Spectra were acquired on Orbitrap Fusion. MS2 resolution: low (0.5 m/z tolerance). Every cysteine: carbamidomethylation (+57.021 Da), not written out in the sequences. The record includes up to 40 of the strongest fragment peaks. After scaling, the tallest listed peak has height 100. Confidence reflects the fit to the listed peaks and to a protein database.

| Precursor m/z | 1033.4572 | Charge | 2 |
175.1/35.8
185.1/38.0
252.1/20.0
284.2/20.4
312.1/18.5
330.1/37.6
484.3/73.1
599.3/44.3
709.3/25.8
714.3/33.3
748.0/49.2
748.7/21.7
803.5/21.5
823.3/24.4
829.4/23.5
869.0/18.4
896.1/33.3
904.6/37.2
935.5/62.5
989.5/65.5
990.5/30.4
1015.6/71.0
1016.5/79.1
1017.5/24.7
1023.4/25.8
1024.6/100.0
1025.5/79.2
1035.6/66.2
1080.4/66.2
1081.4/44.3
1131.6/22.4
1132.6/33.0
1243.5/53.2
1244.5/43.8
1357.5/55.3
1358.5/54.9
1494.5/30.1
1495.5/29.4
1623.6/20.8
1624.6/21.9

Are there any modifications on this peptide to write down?
Yes. Modification list: a heavy SILAC label on R18.

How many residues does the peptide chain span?
Its length is 18 residues.

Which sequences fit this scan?
EEAIEHNYGGHDDDLSVR(+10.01) [0.99]

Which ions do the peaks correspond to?
mz,ion
185.1,y1+
284.2,y2+
312.1,b3-H2O+
330.1,b3+
484.3,y4+
599.3,y5+
709.3,b6+
714.3,y6+
748.0,y13++
803.5,y14-H2O++
823.3,b7+
829.4,y7+
869.0,y15++
904.6,y16++
1023.4,y9+
1024.6,parent-H2O++
1080.4,y10+
1081.4,y10+ iso1
1243.5,y11+
1244.5,y11+ iso1
1357.5,y12+
1358.5,y12+ iso1
1494.5,y13+
1495.5,y13+ iso1
1623.6,y14+
1624.6,y14+ iso1

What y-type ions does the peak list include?
y1, y2, y4, y5, y6, y7, y9, y10, y11, y12, y13, y14, y15 and y16.

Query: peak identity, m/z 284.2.
That's y2+ at m/z 284.2, in other words the last 2 residues (VR), charge 1+.